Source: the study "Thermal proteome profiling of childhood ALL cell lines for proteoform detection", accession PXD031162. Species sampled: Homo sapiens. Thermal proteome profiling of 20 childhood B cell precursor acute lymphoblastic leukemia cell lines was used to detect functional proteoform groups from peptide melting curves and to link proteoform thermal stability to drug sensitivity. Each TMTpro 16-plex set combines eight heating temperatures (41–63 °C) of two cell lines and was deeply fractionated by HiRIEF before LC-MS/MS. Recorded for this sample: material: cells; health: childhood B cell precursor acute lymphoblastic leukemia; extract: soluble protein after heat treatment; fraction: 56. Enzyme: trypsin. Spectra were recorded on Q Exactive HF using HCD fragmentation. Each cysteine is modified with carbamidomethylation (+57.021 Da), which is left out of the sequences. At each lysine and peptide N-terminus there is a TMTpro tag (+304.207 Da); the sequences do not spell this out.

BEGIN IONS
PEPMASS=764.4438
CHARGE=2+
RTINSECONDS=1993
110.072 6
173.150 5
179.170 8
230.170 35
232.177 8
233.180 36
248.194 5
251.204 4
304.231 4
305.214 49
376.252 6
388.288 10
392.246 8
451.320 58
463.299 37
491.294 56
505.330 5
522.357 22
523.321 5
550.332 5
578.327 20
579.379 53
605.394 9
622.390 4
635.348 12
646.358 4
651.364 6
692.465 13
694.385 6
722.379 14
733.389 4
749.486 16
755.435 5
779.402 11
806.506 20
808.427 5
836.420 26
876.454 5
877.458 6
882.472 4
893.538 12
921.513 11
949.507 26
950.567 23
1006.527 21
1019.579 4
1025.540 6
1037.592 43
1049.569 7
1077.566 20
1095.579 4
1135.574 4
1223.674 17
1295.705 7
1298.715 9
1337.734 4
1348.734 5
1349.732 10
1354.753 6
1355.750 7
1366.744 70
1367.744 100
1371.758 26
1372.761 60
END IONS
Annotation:
- 305.214: whole tag
- 451.320: y_1
- 463.299: a_1
- 491.294: b_1
- 505.330: y_2-NH3
- 522.357: y_2
- 550.332: a_2
- 578.327: b_2
- 579.379: y_3
- 635.348: b_3
- 692.465: y_4
- 694.385: a_4
- 722.379: b_4
- 749.486: y_5
- 755.435: precursor-H2O^2+
- 779.402: b_5
- 806.506: y_6
- 808.427: a_6
- 836.420: b_6
- 893.538: y_7
- 921.513: a_7
- 949.507: b_7
- 950.567: y_8
- 1006.527: b_8
- 1019.579: y_9-H2O
- 1037.592: y_9
- 1049.569: a_9
- 1077.566: b_9
Candidate sequences:
  WSGSGGLGAK, probability 0.99
Modified residues: only the fixed ones
Molecular formula: C56[13C]14H112N14[15N]4O19
Intensity explained: 54%
Bonds covered: 9 of 9
Organism: Homo sapiens